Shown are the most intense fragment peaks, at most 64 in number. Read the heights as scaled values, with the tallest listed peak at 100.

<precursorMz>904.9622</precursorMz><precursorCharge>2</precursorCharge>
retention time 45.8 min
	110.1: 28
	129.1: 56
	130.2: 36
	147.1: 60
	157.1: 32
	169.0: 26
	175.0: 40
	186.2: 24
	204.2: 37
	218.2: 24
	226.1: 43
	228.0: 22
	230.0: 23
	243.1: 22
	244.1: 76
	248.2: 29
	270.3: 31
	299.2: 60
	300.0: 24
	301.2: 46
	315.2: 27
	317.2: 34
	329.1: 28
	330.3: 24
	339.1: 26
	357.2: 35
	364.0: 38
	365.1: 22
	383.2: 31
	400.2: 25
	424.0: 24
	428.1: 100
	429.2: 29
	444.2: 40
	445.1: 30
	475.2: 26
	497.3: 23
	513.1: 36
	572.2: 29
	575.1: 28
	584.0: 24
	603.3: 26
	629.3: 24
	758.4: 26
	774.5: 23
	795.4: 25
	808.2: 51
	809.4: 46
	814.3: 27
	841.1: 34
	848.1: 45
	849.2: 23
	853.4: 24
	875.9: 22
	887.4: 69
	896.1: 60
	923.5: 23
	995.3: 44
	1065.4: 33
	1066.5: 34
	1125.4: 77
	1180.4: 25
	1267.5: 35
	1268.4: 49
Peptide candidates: {"QADLFSWFKGNDRPK": "80%", "AVGESLEAQQYGIAFPK isolated at M+1": "5%"}
More than one peptide fits the precursor and some of the fragments.
Precursor neutral mass: 1807.910 Da
Fragment matches (best match): 129.1 y1-H2O, 147.1 y1, 226.1 y2-H2O, 244.1 y2, 315.2 b3, 400.2 y3, 428.1 b4, 429.2 b4 M+1, 497.3 y4-H2O, 575.1 b5, 629.3 y5, 814.3 y7, 841.1 y14^2, 896.1 prec-H2O^2, 995.3 b8, 1180.4 b10

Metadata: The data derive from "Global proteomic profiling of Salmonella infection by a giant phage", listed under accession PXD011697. Sample species: Salmonella phage SPN3US. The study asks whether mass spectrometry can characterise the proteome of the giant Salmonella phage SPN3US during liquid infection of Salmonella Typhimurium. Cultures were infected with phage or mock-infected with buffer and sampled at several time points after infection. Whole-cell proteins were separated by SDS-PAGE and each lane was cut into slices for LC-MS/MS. Recorded for this sample: material: cells; medium: M9CA medium with glucose. Protein cleavage by trypsin. The data come from Orbitrap Fusion Lumos. Fragments were measured at unit resolution, so match them within 0.5 m/z.